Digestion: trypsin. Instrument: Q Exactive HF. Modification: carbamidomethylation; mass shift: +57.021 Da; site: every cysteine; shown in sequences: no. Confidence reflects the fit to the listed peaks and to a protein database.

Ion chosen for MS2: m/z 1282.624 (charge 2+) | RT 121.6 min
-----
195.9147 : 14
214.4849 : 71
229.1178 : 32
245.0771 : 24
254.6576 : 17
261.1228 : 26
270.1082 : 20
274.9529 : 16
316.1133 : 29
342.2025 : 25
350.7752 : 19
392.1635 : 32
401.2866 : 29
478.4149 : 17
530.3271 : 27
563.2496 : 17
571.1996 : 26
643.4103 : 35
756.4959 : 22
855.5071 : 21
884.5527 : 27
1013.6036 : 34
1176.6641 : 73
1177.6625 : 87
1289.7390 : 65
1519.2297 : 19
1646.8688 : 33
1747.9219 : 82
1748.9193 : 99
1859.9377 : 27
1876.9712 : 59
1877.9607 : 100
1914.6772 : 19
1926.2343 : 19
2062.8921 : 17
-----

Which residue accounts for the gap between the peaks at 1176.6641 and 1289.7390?
Here the gap is 113.0749, a match for leucine or isoleucine (L/I) with its residue mass of 113.0841.

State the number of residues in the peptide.
22 residues in total.

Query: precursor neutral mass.
The neutral mass is 2563.233 Da, from (m/z − 1.00728) × 2.

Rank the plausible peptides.
GTDDEAVETNNELYEQLLELIR, 0.99

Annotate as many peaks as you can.
int(VE) (229.1178); int(DE) (245.0771); int(DEA) (316.1133); y3 (401.2866); y4 (530.3271); b6-H2O (571.1996); y5 (643.4103); y6 (756.4959); y7 (884.5527); y8 (1013.6036); y9 (1176.6641); y9 isotope (1177.6625); y10 (1289.7390); y13 (1646.8688); y14 (1747.9219); y14 isotope (1748.9193); y15-NH3 (1859.9377); y15 (1876.9712); y15 isotope (1877.9607)

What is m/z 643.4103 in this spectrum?
The ion observed at m/z 643.4103 is y5. It represents the last 5 residues (LELIR), charge 1+.

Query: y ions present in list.
y3, y4, y5, y6, y7, y8, y9, y10, y13, y14 and y15.

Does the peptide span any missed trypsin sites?
Missed sites: 0.